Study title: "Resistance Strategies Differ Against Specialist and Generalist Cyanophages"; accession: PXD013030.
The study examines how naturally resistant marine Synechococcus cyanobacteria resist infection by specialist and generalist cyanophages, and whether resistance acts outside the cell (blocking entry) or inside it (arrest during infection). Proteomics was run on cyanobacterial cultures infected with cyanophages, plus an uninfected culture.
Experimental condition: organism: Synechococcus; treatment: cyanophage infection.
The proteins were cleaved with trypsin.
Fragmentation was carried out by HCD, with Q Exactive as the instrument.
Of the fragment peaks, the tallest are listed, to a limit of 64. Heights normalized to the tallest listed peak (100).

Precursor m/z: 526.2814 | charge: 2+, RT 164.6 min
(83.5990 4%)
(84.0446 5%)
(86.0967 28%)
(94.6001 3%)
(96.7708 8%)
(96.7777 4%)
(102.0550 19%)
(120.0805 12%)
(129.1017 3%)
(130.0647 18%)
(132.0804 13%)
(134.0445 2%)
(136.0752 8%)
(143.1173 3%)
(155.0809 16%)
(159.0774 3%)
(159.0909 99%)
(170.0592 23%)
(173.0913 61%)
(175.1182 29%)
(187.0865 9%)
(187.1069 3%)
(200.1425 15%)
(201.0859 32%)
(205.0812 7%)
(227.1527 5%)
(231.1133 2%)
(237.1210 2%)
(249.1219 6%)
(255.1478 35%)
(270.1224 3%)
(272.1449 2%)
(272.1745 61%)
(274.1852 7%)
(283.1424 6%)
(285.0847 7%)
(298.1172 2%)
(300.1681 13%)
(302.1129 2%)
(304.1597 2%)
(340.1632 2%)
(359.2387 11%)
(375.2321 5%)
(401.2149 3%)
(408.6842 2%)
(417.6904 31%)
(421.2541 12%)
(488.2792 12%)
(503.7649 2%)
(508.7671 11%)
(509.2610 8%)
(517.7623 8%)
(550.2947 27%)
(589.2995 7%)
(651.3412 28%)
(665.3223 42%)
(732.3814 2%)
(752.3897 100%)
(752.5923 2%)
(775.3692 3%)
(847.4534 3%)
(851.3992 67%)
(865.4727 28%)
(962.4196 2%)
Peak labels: 175.1182 [y1 +R]; 359.2387 [y3 +AL]; 488.2792 [y4 +E]; 651.3412 [y5 +Y]; 752.3897 [y6 +T]; 865.4727 [y7 +L]; 300.1681 [b2 +WL]; 401.2149 [b3 +T]; 847.4534 [y7-H2O]; 272.1745 [a2]; 517.7623 [p-NH3 2+]; 173.0913 [internal-EA-CO]; 201.0859 [internal-EA]; 84.0446 [immonium E-H2O]; 86.0967 [immonium L/I]; 102.0550 [immonium E]; 136.0752 [immonium Y]; 159.0909 [immonium W]
Best candidate: WLTYEALR (prob. 99%)
Modified residues: none
Molecular formula: C50H74N12O13
Monoisotopic mass: 1050.5498 Da
Error: -1.5 ppm
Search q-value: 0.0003
Precursor neutral mass: 1050.548 Da